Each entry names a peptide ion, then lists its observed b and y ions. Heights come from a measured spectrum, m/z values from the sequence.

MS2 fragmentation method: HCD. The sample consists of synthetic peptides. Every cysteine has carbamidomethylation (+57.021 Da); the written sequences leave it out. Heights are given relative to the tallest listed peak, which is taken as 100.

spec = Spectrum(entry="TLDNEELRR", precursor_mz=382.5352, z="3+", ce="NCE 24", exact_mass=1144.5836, peakList=[(175.12, 2, "y1"), (215.14, 4, "b2"), (222.66, 2, "y3++"), (287.18, 1, "y4++"), (330.17, 1, "b3"), (331.22, 1, "y2"), (351.70, 1, "y5++"), (408.72, 18, "y6++"), (444.30, 1, "y3"), (466.23, 100, "y7++"), (522.78, 26, "y8++"), (573.35, 1, "y4"), (702.39, 1, "y5")])

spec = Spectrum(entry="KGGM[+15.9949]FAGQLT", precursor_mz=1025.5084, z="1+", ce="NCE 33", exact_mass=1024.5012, peakList=[(120.07, 4, "y1"), (186.12, 9, "b2"), (233.15, 8, "y2"), (243.15, 17, "b3"), (361.21, 5, "y3"), (390.18, 28, "b4"), (418.23, 8, "y4"), (537.25, 55, "b5"), (608.29, 100, "b6"), (636.34, 14, "y6"), (665.31, 42, "b7"), (793.37, 99, "b8"), (906.45, 77, "b9")])

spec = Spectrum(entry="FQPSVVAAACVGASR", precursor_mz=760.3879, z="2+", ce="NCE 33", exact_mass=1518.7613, peakList=[(175.12, 13, "y1"), (276.13, 34, "b2"), (390.21, 4, "y4"), (622.82, 6, "y13++"), (649.31, 13, "y6"), (720.35, 28, "y7"), (791.38, 43, "y8"), (862.42, 75, "y9"), (961.49, 57, "y10"), (1060.56, 17, "y11"), (1147.59, 20, "y12"), (1244.64, 100, "y13")])

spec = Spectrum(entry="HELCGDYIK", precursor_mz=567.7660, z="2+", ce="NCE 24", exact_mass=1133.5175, peakList=[(147.11, 46, "y1"), (260.20, 13, "y2"), (267.11, 98, "b2"), (356.64, 2, "b6++"), (380.19, 14, "b3"), (423.26, 35, "y3"), (438.17, 4, "b7++"), (499.24, 2, "y8++"), (538.29, 2, "y4"), (540.22, 7, "b4"), (595.31, 8, "y5"), (597.24, 2, "b5"), (712.27, 51, "b6"), (755.34, 25, "y6"), (868.42, 100, "y7"), (875.34, 48, "b7"), (988.42, 48, "b8"), (997.47, 62, "y8")])

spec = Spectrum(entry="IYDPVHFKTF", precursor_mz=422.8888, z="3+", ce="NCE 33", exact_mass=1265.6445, peakList=[(166.09, 100, "y1"), (267.13, 19, "y2"), (277.15, 7, "b2"), (340.18, 16, "y5++"), (389.72, 8, "y6++"), (395.23, 22, "y3"), (438.24, 45, "y7++"), (495.76, 15, "y8++"), (542.30, 14, "y4"), (679.36, 43, "y5"), (778.42, 9, "y6"), (875.48, 16, "y7")])

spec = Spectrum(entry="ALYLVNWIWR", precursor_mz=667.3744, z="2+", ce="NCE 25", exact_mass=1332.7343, peakList=[(175.12, 14, "y1"), (185.13, 30, "b2"), (348.19, 86, "b3"), (361.20, 42, "y2"), (461.28, 35, "b4"), (474.28, 26, "y3"), (560.34, 12, "b5"), (575.31, 25, "y8++"), (631.86, 3, "y9++"), (660.36, 29, "y4"), (774.40, 100, "y5"), (860.47, 8, "b7"), (873.47, 95, "y6"), (986.56, 59, "y7"), (1149.62, 41, "y8")])

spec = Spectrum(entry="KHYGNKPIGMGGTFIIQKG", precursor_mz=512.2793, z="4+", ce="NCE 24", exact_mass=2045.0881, peakList=[(204.13, 21, "y2"), (223.14, 12, "y4++"), (266.16, 4, "b2"), (279.68, 18, "y5++"), (332.19, 17, "y3"), (353.22, 9, "y6++"), (429.22, 4, "b3"), (445.28, 82, "y4"), (447.90, 6, "b13+++"), (558.36, 38, "y5"), (592.31, 5, "b11++"), (620.82, 17, "b12++"), (640.00, 4, "y18+++"), (657.69, 3, "b18+++"), (671.34, 66, "b13++"), (705.43, 8, "y6"), (728.38, 4, "b6"), (744.87, 100, "b14++"), (801.42, 19, "b15++")])

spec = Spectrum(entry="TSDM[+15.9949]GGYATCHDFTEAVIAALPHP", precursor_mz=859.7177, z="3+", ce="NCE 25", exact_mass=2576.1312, peakList=[(350.18, 68, "y3"), (451.15, 32, "b4"), (463.27, 23, "y4"), (534.30, 35, "y5"), (605.34, 90, "y6"), (718.42, 100, "y7"), (817.49, 44, "y8"), (845.31, 40, "b15++"), (880.83, 57, "b16++"), (888.53, 40, "y9"), (925.45, 23, "y17++"), (1035.49, 24, "y19++"), (1064.00, 50, "y20++"), (1137.52, 31, "y21++"), (1195.03, 27, "y22++")])

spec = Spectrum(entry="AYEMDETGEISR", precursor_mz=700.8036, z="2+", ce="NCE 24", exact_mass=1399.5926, peakList=[(175.12, 5, "y1"), (235.11, 79, "b2"), (262.15, 24, "y2"), (364.15, 66, "b3"), (375.24, 18, "y3"), (495.19, 7, "b4"), (504.28, 7, "y4"), (519.23, 4, "y9++"), (561.30, 48, "y5"), (583.75, 20, "y10++"), (610.22, 8, "b5"), (662.35, 45, "y6"), (665.28, 14, "y11++"), (739.26, 7, "b6"), (791.39, 36, "y7"), (840.31, 6, "b7"), (906.42, 93, "y8"), (1026.37, 4, "b9"), (1037.46, 100, "y9"), (1139.46, 3, "b10"), (1166.50, 71, "y10")])

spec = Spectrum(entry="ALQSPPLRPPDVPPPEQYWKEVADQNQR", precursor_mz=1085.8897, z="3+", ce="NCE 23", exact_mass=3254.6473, peakList=[(175.12, 7, "y1"), (185.13, 4, "b2"), (313.19, 7, "b3"), (400.22, 4, "b4"), (545.28, 28, "y4"), (660.31, 6, "y5"), (684.89, 8, "b13++"), (731.34, 7, "y6"), (782.88, 6, "y12++"), (830.41, 4, "y7"), (863.51, 9, "b8"), (910.49, 4, "b17++"), (944.45, 4, "y15++"), (959.45, 14, "y8"), (992.98, 38, "y16++"), (1042.51, 22, "y17++"), (1087.55, 100, "y9"), (1172.64, 17, "b11"), (1271.71, 32, "b12"), (1356.20, 8, "b24++"), (1428.72, 4, "y24++")])

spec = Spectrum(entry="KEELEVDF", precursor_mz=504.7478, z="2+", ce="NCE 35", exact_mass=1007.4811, peakList=[(166.09, 100, "y1"), (258.14, 7, "b2"), (281.11, 44, "y2"), (315.16, 1, "b5++"), (364.69, 1, "b6++"), (380.18, 1, "y3"), (387.19, 7, "b3"), (500.27, 8, "b4"), (509.22, 1, "y4"), (629.31, 18, "b5"), (728.38, 10, "b6"), (843.41, 15, "b7")])